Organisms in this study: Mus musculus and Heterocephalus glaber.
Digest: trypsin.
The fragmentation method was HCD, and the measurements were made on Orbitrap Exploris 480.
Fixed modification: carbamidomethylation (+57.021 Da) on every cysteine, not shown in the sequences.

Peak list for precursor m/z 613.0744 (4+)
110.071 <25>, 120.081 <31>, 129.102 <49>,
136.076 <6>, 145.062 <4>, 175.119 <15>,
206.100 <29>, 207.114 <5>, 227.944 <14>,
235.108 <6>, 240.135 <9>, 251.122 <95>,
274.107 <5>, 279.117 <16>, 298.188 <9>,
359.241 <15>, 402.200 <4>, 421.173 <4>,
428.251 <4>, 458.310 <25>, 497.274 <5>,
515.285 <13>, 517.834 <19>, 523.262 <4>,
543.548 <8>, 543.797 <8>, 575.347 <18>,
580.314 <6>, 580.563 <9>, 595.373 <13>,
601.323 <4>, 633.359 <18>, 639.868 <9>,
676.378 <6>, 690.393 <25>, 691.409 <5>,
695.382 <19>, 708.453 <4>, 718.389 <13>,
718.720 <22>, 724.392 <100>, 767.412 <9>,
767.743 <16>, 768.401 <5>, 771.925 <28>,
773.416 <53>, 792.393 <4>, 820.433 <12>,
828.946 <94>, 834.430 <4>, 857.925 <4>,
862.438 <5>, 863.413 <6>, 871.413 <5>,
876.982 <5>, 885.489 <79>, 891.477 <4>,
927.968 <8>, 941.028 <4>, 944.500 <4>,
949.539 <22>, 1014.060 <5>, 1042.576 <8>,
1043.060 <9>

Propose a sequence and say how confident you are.
MFSGEKINYTEDRAVLHVALR (0.99)

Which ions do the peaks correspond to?
m/z 110.071: imm. H
m/z 120.081: imm. F
m/z 136.076: imm. Y
m/z 145.062: int SG
m/z 175.119: y1
m/z 207.114: int FS-28
m/z 235.108: int FS
m/z 251.122: a2
m/z 279.117: b2
m/z 298.188: y5(2+)
m/z 359.241: y3
m/z 402.200: int SGEK
m/z 421.173: int FSGE
m/z 428.251: int GEKI
m/z 458.310: y4
m/z 517.834: y9(2+)
m/z 543.548: y19(4+)
m/z 543.797: y19(4+) M+1
m/z 575.347: y10(2+)
m/z 580.314: y20(4+)
m/z 580.563: y20(4+) M+1
m/z 595.373: y5
m/z 633.359: y16(3+)
m/z 639.868: y11(2+)
m/z 676.378: y17(3+)
m/z 690.393: y12(2+)
m/z 695.382: y18(3+)
m/z 708.453: y6
m/z 724.392: y19(3+)
m/z 771.925: y13(2+)
m/z 773.416: y20(3+)
m/z 820.433: y14-17(2+)
m/z 828.946: y14(2+)
m/z 871.413: b15(2+)
m/z 876.982: y15-17(2+)
m/z 885.489: y15(2+)
m/z 941.028: y16-17(2+)
m/z 949.539: y16(2+)
m/z 1014.060: y17(2+)
m/z 1042.576: y18(2+)